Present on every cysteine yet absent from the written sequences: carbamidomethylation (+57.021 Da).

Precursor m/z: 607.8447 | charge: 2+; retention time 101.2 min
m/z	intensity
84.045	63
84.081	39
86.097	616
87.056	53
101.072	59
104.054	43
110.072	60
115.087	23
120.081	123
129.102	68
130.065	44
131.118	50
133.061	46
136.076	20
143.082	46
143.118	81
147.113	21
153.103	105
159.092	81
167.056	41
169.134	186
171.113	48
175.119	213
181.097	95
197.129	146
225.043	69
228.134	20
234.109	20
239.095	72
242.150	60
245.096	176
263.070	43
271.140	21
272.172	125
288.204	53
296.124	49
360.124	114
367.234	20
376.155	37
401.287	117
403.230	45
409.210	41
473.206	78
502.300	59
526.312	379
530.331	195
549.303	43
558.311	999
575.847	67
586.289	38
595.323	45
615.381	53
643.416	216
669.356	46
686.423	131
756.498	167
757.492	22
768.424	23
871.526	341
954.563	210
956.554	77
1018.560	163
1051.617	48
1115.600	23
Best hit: VPM[Oxidation]DLIELLR - near certain, 99%
Modified residues: oxidation on M3
Formula: C54H95N13O16S
Calculated monoisotopic mass: 1213.6740 Da
Intensity explained: 69%
Protein: Methionine synthase (B12-independent) (Pden_1355, A1B1R3)
Neutral mass: 1213.675 Da
Peak assignments:
175.119 → y1
288.204 → y2
401.287 → y3
530.331 → y4
643.416 → y5
756.498 → y6
871.526 → y7
1018.560 → y8
558.311 → y9^2+
197.129 → b2
954.563 → y8-CH4SO
1051.617 → y9-CH4SO
526.312 → y9-CH4SO^2+
549.303 → y9-H2O^2+
169.134 → a2
575.847 → prec-CH4SO^2+
245.096 → internal PM[Oxidation]
263.070 → internal M[Oxidation]D
360.124 → internal PM[Oxidation]D
376.155 → internal M[Oxidation]DL
473.206 → internal PM[Oxidation]DL
586.289 → internal PM[Oxidation]DLI
84.045 → imm(E-H2O)
86.097 → imm(L/I)
104.054 → imm(M)

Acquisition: Sample: Paracoccus denitrificans PD1222. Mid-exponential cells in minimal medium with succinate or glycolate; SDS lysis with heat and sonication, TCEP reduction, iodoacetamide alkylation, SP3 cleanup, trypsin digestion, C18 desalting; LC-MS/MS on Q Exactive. Conditions of this sample: strain: PD1222; material: cells; time: mid-exponential phase; extract: SDS lysate, tryptic peptides (SP3). Protein cleavage by trypsin. Tandem mass spectra were obtained on Q Exactive.